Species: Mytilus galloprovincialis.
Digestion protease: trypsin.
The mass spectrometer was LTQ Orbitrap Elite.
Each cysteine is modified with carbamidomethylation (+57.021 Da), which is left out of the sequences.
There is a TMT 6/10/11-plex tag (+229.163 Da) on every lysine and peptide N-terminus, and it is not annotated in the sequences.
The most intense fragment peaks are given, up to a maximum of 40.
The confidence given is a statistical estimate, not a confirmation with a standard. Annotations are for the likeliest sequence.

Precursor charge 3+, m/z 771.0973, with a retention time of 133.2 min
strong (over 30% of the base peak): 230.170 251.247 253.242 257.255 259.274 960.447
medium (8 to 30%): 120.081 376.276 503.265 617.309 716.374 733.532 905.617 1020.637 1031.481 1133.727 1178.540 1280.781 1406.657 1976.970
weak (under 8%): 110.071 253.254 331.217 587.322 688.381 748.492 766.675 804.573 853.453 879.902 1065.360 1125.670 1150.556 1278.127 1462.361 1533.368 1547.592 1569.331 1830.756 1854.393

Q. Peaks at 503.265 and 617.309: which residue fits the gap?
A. Observed difference: 114.044. Matching residue: asparagine (N). Residue mass: 114.043.

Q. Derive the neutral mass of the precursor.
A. Neutral mass = 3 × (m/z − 1.00728) = 2310.270 Da.

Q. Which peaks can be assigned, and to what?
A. 376.276 -> y1 | 733.532 -> y2 | 804.573 -> y3 | 905.617 -> y4 | 1020.637 -> y5 | 1133.727 -> y6 | 1280.781 -> y7 | 331.217 -> b1 | 503.265 -> b3 | 617.309 -> b4 | 716.374 -> b5 | 960.447 -> b7 | 1031.481 -> b8 | 1178.540 -> b9 | 1406.657 -> b11 | 688.381 -> a5 | 1150.556 -> a9 | 120.081 -> Imm-F | 230.170 -> cleaved tag

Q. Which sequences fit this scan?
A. TGDNVEDAFLDTAKK
P(correct): 99%
Close rivals: none close

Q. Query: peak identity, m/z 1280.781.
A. You are looking at y7 at m/z 1280.781, which corresponds to the last 7 residues (FLDTAKK), charge 1+.

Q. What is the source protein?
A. Ras-related protein Rab-14 (MGAL_10B031059, A0A8B6CUP7), residues 761 to 775.